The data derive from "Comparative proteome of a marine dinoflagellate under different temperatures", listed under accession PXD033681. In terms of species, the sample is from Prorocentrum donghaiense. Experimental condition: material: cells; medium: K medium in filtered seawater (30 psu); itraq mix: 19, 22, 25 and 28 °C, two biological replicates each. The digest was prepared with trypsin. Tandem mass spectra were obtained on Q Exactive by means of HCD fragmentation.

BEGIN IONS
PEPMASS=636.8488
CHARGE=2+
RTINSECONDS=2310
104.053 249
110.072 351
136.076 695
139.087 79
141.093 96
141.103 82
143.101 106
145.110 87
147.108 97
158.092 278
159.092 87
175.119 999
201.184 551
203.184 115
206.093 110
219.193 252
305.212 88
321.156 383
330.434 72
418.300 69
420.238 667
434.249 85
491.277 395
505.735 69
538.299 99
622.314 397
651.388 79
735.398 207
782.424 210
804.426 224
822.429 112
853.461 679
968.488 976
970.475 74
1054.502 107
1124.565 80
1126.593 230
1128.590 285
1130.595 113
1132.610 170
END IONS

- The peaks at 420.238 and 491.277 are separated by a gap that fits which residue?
  Observed difference: 71.039. Matching residue: alanine (A). Residue mass: 71.037.

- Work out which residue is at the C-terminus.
  Arginine [R].

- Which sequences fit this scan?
  #1 [iTRAQ8plex]-DAMISLYR: 0.99

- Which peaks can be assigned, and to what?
  Imm-M = 104.053; Imm-Y = 136.076; y1-NH3 = 158.092; y1 = 175.119; cleaved tag = 305.212; y2-NH3 = 321.156; b1 = 420.238; b2 = 491.277; y4 = 538.299; b3 = 622.314; y5 = 651.388; b4 = 735.398; y6 = 782.424; b5-H2O = 804.426; b5 = 822.429; y7 = 853.461